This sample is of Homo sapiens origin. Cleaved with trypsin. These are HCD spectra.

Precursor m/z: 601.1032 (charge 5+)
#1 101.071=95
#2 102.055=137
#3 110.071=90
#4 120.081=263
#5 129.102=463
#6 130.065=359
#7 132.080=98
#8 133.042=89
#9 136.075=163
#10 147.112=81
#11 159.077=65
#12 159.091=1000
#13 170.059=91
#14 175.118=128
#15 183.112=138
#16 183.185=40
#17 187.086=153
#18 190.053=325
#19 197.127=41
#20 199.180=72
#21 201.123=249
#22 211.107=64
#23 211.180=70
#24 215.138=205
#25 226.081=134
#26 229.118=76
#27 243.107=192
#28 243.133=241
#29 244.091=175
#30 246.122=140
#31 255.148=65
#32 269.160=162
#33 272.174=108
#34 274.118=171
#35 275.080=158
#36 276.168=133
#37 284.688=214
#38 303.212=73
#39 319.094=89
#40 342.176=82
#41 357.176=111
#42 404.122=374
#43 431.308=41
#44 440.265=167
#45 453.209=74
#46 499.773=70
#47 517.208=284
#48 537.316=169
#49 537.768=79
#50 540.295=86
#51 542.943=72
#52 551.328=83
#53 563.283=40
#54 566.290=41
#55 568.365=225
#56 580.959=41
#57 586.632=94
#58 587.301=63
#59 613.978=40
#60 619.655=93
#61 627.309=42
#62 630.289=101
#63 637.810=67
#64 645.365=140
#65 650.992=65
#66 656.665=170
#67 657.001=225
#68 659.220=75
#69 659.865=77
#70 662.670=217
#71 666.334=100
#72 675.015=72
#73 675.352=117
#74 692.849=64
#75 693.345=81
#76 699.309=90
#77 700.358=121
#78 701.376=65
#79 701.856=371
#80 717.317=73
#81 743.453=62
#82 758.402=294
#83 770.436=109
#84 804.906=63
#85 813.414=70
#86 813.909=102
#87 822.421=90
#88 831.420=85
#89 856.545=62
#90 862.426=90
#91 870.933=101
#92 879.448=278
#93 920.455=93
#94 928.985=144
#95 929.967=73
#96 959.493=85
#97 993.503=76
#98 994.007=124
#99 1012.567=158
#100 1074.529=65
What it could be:
1) C(+57.02)NELLSWLEVNQLAEKDEFDHKRK [0.99]
Precursor mass error: +1.1 ppm; Matched intensity: 63%; Bonds covered: 19 of 23; From protein: Heat shock 70 kDa protein 1-like (HSPA1L, P34931); Residues: 576-599; Precursor neutral mass: 3000.480 Da; Order not shown by the fragments: C1-N2, E15-K16, E18-D20
Ion assignments: y1 147.112, y2 303.212, y3 431.308, y4 568.365, y4^2 284.688, y7 959.493, y8 1074.529, y8^2 537.768, y10^2 666.334, y11^2 701.856, y12^2 758.402, y13^2 822.421, y14^2 879.448, y14^3 586.632, y15^2 928.985, y15^3 619.655, y16^2 993.503, y16^3 662.670, y17^3 700.358, b2 275.080, b3 404.122, b4 517.208, b5 630.289, b6 717.317, y1-H2O 129.102, y11-H2O^2 692.849, y11-NH3^2 693.345, y13-H2O^2 813.414, y13-NH3^2 813.909, y14-NH3^2 870.933, b6-H2O 699.309, a1 133.042, int(LS-H2O) 183.112, int(LS) 201.123, int(EV-H2O) 211.107, int(EL-CO) 215.138, int(NE-H2O) 226.081, int(EV) 229.118, int(NQ) 243.107, int(EL) 243.133, int(NE) 244.091, int(SW-CO) 246.122, int(SW) 274.118, int(VNQ) 342.176, int(NEL) 357.176, immonium Q 101.071, immonium E 102.055, immonium H 110.071, immonium F 120.081, immonium W 159.091, y16^2 13C 994.007